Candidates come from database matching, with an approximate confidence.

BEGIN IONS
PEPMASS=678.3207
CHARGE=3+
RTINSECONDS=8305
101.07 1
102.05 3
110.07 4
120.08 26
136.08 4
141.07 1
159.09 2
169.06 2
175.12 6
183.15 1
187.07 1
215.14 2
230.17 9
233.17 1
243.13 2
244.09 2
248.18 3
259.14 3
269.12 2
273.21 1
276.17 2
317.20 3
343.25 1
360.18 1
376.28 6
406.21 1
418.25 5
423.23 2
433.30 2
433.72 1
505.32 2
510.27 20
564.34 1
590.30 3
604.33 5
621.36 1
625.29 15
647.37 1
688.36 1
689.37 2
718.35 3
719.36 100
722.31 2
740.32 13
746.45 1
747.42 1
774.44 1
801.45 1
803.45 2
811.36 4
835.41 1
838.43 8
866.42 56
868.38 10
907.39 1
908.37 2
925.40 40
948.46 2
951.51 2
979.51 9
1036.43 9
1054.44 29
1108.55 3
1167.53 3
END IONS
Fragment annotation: 102.05 = Imm-E, 120.08 = Imm-F, 159.09 = Imm-W, 169.06 = int(EG-18), 175.12 = y1, 187.07 = int(EG), 215.14 = int(IE-28), 230.17 = tag ion, 243.13 = int(IE), 244.09 = int(EGG), 259.14 = y2-17, 276.17 = y2, 317.20 = b1, 406.21 = y3-17, 418.25 = b2, 423.23 = y3, 510.27 = y4, 604.33 = b3, 625.29 = y5, 719.36 = b4, 722.31 = y6-18, 740.32 = y6, 811.36 = y7, 838.43 = a5, 866.42 = b5, 868.38 = y8, 907.39 = y9-18, 908.37 = y9-17, 925.40 = y9, 951.51 = a6, 979.51 = b6, 1036.43 = y10-18, 1054.44 = y10, 1108.55 = b7, 1167.53 = y11
Best candidate: [TMT6plex]-STWDFIEGGADDSFTR
ID confidence: high
Modifications: a TMT 6/10/11-plex tag on the N-terminus | Molecular formula: C87[13C]4H130N21[15N]O31 | Precursor error: +1.3 ppm | Share of listed intensity explained: 88% | Backbone bonds with an ion: 15 of 15 | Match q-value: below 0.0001 | From protein: FMN hydroxy acid dehydrogenase domain-containing protein (HAO2, A0ABI8A0E3) | Position in protein: 20-35 | Protein's organism: Felis catus | Precursor neutral mass: 2031.940 Da | Order not fixed by the main ion series: none

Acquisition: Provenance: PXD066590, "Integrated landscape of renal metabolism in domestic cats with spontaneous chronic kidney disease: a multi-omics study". Taxon: Felis catus. Experimental condition: material: kidney medulla. Enzymatic digestion was performed using trypsin. Measured on Orbitrap Fusion Lumos.